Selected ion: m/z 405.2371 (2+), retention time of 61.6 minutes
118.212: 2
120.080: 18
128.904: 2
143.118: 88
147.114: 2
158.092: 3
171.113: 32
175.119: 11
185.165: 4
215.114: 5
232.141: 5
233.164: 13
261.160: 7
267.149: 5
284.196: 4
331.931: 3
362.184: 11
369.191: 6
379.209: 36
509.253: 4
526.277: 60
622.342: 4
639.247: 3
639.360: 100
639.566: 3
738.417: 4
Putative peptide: AVLFFGR, 99%
Modified residues: none | Explained intensity: 91% | Bonds covered: 5 of 6 | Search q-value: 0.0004 | Protein's organism: Gallus gallus | Measured neutral mass: 808.460 Da
Peak identities: 175.119 y1+ +R, 232.141 y2+ +G, 379.209 y3+ +F, 526.277 y4+ +F, 639.360 y5+ +L, 171.113 b2+ +AV, 284.196 b3+ +L, 158.092 y1-NH3+, 215.114 y2-NH3+, 362.184 y3-NH3+, 509.253 y4-NH3+, 143.118 a2+, 233.164 internal LF-CO, 261.160 internal LF, 120.080 imm. F

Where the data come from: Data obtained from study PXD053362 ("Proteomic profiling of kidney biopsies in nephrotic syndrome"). Source species: Homo sapiens. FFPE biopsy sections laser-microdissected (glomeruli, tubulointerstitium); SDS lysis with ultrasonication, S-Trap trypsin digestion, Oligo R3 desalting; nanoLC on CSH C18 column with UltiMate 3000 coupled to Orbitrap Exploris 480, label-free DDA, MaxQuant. The sample: material: laser-microdissected kidney biopsy tissue (FFPE); clinical group: idiopathic nephrotic syndrome. Digestion was done with trypsin. Instrument: Orbitrap Exploris 480; fragmentation: HCD.